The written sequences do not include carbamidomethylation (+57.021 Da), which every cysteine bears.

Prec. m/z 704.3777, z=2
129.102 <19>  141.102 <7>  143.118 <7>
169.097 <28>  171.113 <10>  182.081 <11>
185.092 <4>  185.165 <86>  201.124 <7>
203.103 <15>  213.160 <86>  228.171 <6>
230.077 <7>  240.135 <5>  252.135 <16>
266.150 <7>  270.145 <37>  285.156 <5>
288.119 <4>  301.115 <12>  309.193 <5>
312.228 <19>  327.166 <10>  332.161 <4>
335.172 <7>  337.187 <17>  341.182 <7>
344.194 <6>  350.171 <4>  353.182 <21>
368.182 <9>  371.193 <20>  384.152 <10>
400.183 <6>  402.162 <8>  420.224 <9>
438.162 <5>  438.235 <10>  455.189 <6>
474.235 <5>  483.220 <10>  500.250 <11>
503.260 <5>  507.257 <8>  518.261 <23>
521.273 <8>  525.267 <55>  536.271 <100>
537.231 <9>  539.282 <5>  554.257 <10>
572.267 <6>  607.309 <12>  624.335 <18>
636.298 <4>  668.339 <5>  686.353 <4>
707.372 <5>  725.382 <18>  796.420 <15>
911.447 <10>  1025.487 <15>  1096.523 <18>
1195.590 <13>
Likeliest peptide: VIVANDATVKGGTY
Confidence: near certain
Modifications: none; Precursor error: +0.2 ppm; Matched intensity: 49%; From protein: Probable methylcrotonoyl-CoA carboxylase beta chain, mitochondrial (mccc-2, P34385); Position in protein: 177-190; Taxon: Caenorhabditis elegans; Cleavage: one end was not made by the enzyme; Residues the ladder does not order: V1-I2, K10-T13
Peak labels: y1 182.081, y5 525.267, y6 624.335, y7 725.382, y8 796.420, y9 911.447, y10 1025.487, y11 1096.523, y12 1195.590, b2 213.160, b3 312.228, y5-H2O 507.257, y6-NH3 607.309, y7-H2O 707.372, a2 185.165, VA-CO internal 143.118, VA internal 171.113, TV internal 201.124, VK internal 228.171, ND internal 230.077, VAN internal 285.156, DAT internal 288.119, AND internal 301.115, KGGT internal 344.194, VAND internal 400.183, NDAT internal 402.162

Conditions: Source organism: Caenorhabditis elegans. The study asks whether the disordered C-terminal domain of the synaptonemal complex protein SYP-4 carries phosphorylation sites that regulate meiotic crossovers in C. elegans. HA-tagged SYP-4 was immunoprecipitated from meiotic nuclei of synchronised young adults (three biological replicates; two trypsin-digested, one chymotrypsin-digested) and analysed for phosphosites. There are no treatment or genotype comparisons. Recorded for this sample: strain: syp-4::ha(ie29); gfp::cosa-1(meIs8); genotype: HA-tagged SYP-4, GFP-tagged COSA-1; material: meiotic nuclei from germline; time: young adult (48 hours after L1); medium: peptone-enriched nematode growth medium with E. coli OP50; treatment: bait: anti-HA antibody (SYP-4::HA); extract: anti-HA immunoprecipitation, in-gel digestion. For digestion, chymotrypsin was used.